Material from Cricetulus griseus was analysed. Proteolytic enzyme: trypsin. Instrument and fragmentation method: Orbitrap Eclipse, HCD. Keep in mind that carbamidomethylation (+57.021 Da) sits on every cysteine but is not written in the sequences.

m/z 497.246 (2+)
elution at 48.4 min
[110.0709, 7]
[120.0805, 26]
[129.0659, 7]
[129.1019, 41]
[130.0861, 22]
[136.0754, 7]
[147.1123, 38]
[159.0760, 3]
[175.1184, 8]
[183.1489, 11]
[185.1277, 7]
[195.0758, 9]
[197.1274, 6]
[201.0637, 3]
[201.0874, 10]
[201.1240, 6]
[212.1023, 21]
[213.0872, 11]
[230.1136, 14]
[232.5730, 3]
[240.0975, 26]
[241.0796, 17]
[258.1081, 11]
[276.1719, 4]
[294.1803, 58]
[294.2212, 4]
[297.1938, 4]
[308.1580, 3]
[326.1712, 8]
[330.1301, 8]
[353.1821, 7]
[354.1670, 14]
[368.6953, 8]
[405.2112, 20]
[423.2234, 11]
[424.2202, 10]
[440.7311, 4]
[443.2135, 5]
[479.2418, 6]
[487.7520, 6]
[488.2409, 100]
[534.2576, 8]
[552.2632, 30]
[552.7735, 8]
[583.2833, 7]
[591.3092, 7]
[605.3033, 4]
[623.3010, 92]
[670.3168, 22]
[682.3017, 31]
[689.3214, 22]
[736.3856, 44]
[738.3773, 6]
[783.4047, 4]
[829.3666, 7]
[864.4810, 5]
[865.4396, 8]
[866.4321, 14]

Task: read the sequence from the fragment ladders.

The precursor, m/z 497.246 with charge state 2+, has neutral mass 992.477 Da.

y fragments, read from the C-terminus, starting with one water and one proton (19.018):
y1 147.1123: +128.0945 = K
y2 294.1803: +147.0680 = F
y3 423.2234: +129.0431 = E
y4 552.2632: +129.0398 = E
y5 623.3010: +71.0378 = A
y6 736.3856: +113.0846 = L/I
Last y -> MH+ (whole peptide): 257.10 = a gap that could be A + W, or C(+57.02) + P, or E + Q

So far the sequence reads [257.10]LAEEFK, with masses in place of the unread parts. L = Leu or Ile.

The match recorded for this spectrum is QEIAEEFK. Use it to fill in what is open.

257.10 = QE (calculated 257.101)
Calculated mass 992.481 Da; observed 992.477 Da.

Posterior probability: 99%
Annotation: parent-H2O++ at 488.2409 | y5 at 623.3010 | y2 at 294.1803 | y6 at 736.3856 | y1-H2O at 129.1019 | y1 at 147.1123 | b6-H2O at 682.3017 | y4 at 552.2632 | imm(F) at 120.0805 | b2-H2O at 240.0975 | y1-NH3 at 130.0861 | y3-H2O at 405.2112 | b2-NH3 at 241.0796 | b3-NH3 at 354.1670 | a2 at 230.1136 | b2 at 258.1081 | y3 at 423.2234 | b4-H2O at 424.2202 | internal AE at 201.0874 | y4-H2O at 534.2576 | internal AEE at 330.1301 | y6++ at 368.6953 | b7-H2O at 829.3666 | b3-H2O at 353.1821 | internal IA at 185.1277 | internal EIAE at 443.2135 | y2-H2O at 276.1719